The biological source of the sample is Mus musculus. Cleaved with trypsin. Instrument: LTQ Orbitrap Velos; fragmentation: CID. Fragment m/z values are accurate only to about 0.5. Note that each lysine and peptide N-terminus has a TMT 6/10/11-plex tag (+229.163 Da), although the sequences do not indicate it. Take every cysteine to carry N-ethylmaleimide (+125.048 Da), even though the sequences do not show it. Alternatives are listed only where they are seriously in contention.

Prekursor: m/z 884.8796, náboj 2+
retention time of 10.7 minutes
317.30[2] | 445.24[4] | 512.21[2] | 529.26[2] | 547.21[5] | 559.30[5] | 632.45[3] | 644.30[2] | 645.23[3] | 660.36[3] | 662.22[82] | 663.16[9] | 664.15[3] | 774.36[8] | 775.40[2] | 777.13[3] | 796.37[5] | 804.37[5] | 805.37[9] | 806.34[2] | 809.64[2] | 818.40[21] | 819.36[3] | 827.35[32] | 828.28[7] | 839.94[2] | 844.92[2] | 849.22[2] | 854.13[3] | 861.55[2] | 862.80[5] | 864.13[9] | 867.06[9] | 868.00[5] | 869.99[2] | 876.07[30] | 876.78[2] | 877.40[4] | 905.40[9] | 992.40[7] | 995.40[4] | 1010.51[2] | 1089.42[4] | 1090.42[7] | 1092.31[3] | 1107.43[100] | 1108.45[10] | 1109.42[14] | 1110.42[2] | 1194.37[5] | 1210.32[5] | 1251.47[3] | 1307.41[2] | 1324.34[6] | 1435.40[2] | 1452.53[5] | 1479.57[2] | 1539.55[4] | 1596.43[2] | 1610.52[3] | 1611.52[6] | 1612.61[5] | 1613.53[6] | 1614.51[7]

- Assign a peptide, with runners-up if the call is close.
  SQNTNMSDSGCRD (99%)

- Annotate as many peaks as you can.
  445.24 = b2, 559.30 = b3, 632.45 = a4, 645.23 = y5-NH3, 660.36 = b4, 662.22 = y5, 663.16 = y5 isotope, 774.36 = b5, 775.40 = b5 isotope, 777.13 = y6, 818.40 = b12^2+, 864.13 = y7, 876.07 = parent-H2O^2+, 877.40 = a6, 905.40 = b6, 992.40 = b7, 995.40 = y8, 1089.42 = b8-H2O, 1090.42 = b8-NH3, 1092.31 = y9-NH3, 1107.43 = b8, 1108.45 = b8 isotope, 1109.42 = y9, 1110.42 = y9 isotope, 1194.37 = b9, 1210.32 = y10, 1251.47 = b10, 1307.41 = y11-NH3, 1324.34 = y11, 1435.40 = y12-NH3, 1452.53 = y12, 1479.57 = b11